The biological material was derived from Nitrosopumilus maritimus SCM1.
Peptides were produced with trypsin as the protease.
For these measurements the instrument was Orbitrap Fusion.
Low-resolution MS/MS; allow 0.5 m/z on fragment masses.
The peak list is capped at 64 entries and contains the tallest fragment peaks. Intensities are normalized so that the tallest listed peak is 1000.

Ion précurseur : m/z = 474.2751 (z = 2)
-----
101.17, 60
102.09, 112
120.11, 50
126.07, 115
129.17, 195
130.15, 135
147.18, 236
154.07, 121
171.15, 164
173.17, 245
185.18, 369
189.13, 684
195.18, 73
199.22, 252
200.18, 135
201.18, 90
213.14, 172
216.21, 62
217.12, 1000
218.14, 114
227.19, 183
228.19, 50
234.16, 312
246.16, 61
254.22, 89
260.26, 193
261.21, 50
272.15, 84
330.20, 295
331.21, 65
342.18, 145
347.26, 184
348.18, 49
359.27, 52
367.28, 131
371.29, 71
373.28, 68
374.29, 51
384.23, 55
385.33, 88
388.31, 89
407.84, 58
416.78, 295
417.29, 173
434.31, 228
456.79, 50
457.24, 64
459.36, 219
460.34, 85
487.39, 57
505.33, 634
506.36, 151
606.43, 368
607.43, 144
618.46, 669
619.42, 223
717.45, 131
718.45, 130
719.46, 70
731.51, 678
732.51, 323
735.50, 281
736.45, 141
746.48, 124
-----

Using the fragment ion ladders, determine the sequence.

Precursor record: m/z 474.2751 | charge 2+ | neutral mass 946.536 Da.

With water plus a proton (19.018) as the starting point, the y ladder from the C-terminus reads:
y1 147.18: +128.16 = K/Q
y2 234.16: +86.98 = S
y3 347.26: +113.10 = L/I
y4 434.31: +87.05 = S
y5 505.33: +71.02 = A
y6 618.46: +113.13 = L/I
y7 731.51: +113.05 = L/I
From the last y ion up to MH+: 216.03 = a gap that could be D + T, or E + S

b ladder (N-terminus first), start = proton (1.007):
b2 217.12: +216.11 = a gap that could be D + T, or E + S
b3 330.20: +113.08 = L/I

Result: [216.11]LLASLS(K/Q), incomplete where a mass is shown. Each L may be isoleucine.

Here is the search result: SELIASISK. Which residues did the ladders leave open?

216.11 = SE (calculated 216.075)
The peptide's calculated mass is 946.534 Da.

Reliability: very strong
Assignments: 129.17 y1-18; 147.18 y1; 189.13 a2; 216.21 y2-18; 217.12 b2; 234.16 y2; 330.20 b3; 347.26 y3; 417.29 y4-17; 434.31 y4; 487.39 y5-18; 505.33 y5; 506.36 y5 13C; 618.46 y6; 619.42 y6 13C; 731.51 y7; 732.51 y7 13C